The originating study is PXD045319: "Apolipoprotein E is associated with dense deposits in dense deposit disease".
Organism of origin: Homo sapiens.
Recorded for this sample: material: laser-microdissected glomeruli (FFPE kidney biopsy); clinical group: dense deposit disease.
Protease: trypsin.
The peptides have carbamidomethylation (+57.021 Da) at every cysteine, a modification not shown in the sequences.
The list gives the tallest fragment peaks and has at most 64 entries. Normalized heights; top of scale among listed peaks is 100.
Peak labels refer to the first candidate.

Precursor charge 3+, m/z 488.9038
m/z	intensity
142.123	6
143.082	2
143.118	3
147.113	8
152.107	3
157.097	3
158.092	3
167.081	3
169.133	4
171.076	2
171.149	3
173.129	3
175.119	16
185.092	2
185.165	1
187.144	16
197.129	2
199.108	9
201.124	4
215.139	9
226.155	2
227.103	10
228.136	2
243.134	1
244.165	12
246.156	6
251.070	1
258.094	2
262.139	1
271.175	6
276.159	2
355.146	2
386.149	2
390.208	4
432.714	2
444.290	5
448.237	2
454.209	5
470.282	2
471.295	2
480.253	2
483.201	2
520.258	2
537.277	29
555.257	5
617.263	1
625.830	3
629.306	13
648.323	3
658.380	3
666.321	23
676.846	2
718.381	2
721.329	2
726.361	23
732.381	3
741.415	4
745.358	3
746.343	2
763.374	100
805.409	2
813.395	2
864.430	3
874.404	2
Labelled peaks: [(147.113, "y1"), (226.155, "y2-H2O"), (244.165, "y2"), (258.094, "b2"), (355.146, "b3"), (454.209, "b4"), (555.257, "b5"), (629.306, "y5"), (721.329, "b7-H2O"), (726.361, "y6"), (813.395, "y7")]
ID: CPPVTPSPPCQPK (0.99)
Chemical formula: C63H101N17O19S2; Calculated mass: 1463.6901 Da; Precursor error: -0.4 ppm; Explained intensity: 19%; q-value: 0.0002
Probably co-isolated: LTPEFSQR, charge 2, m/z 489.26; its peaks: y1 175.119, b2 215.139, y3 390.208, y4 537.277, y5 666.321, y6 763.374